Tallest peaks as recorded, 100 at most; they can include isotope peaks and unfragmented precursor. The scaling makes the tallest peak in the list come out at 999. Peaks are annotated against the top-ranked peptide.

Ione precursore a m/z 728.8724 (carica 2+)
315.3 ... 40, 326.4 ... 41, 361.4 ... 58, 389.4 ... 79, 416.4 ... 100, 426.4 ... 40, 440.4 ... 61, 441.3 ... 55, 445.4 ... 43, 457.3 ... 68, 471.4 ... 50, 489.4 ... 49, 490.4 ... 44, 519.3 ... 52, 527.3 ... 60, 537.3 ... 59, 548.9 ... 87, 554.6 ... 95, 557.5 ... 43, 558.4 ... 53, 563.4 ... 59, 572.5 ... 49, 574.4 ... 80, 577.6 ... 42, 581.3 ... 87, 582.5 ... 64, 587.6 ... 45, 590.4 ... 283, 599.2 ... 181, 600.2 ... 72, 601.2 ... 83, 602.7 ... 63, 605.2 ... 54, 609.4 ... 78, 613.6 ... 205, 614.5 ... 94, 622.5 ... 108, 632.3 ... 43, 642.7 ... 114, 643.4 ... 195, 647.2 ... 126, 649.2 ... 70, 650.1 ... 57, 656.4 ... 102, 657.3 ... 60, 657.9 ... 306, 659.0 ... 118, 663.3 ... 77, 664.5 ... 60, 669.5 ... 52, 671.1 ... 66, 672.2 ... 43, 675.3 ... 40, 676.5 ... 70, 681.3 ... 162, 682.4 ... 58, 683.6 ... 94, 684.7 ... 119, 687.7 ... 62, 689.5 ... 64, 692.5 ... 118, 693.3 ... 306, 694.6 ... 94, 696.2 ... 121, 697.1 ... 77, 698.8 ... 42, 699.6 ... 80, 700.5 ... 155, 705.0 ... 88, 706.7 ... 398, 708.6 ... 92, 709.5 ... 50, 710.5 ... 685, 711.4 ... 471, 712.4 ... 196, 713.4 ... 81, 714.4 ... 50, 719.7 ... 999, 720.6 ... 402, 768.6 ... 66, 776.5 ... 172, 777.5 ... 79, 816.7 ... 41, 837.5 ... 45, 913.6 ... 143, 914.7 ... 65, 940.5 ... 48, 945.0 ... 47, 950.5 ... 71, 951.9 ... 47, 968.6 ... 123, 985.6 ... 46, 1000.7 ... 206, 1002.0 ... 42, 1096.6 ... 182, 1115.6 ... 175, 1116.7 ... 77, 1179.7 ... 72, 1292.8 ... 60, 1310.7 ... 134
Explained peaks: 361.4 is y3+ | 440.4 is b5-NH3+ | 471.4 is y4-H2O+ | 489.4 is y4+ | 527.3 is b6-NH3+ | 548.9 is b11++ | 613.6 is y11-H2O++ | 622.5 is y11++ | 657.9 is y12++ | 663.3 is b7-H2O+ | 681.3 is b7+ | 682.4 is b7+ isotope | 689.5 is y6+ | 693.3 is y13++ | 719.7 is parent-H2O++ | 776.5 is y7+ | 777.5 is y7+ isotope | 913.6 is y8+ | 914.7 is y8+ isotope | 940.5 is a10+ | 950.5 is b10-H2O+ | 968.6 is b10+ | 1000.7 is y9+ | 1096.6 is b11+ | 1115.6 is y10+ | 1116.7 is y10+ isotope | 1179.7 is b12-H2O+ | 1310.7 is b13+
ID: AAAQDSHSSIQTIK
Match probability: 99%
Theoretical neutral mass: 1455.7318 Da; Mass error: -1.0 ppm; Explained intensity: 37%; Source protein: RB1-inducible coiled-coil protein 1 (Rb1cc1, Q9ESK9); Taxon: Mus musculus; Residues whose order the peaks leave open: S9-I10, T12-I13

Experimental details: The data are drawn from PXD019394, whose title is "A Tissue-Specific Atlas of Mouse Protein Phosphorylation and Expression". Sample: Mus musculus. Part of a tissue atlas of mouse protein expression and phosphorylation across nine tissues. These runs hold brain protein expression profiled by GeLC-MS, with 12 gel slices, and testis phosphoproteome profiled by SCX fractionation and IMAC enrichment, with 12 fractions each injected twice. Sample conditions: run type: fraction series; material: brain; extract: whole proteome, in-gel tryptic digest; fraction: 3. Digested with trypsin. The fragmentation method was CID, and the measurements were made on LTQ Orbitrap. The fragment scans are low resolution (about ±0.5 m/z).